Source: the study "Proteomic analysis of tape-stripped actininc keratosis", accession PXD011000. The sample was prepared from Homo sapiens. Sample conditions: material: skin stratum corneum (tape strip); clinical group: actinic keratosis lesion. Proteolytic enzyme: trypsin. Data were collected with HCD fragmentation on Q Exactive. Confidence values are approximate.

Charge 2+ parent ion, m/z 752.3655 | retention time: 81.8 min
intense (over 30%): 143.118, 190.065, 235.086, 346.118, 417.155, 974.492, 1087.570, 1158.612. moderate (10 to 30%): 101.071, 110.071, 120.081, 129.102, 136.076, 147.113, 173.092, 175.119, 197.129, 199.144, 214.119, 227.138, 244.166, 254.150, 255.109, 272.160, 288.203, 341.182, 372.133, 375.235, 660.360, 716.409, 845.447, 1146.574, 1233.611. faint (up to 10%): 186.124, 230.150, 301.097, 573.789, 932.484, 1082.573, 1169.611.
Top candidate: [Carbamidomethyl]-C[Carbamidomethyl]QALEENNLSLR
Match probability: 70%
Neutral mass: 1502.716 Da
Labelled peaks: 101.071 [immonium Q] | 175.119 [y1] | 190.065 [a1] | 288.203 [y2] | 346.118 [b2] | 375.235 [y3] | 417.155 [b3] | 716.409 [y6] | 845.447 [y7] | 974.492 [y8] | 1087.570 [y9] | 1158.612 [y10]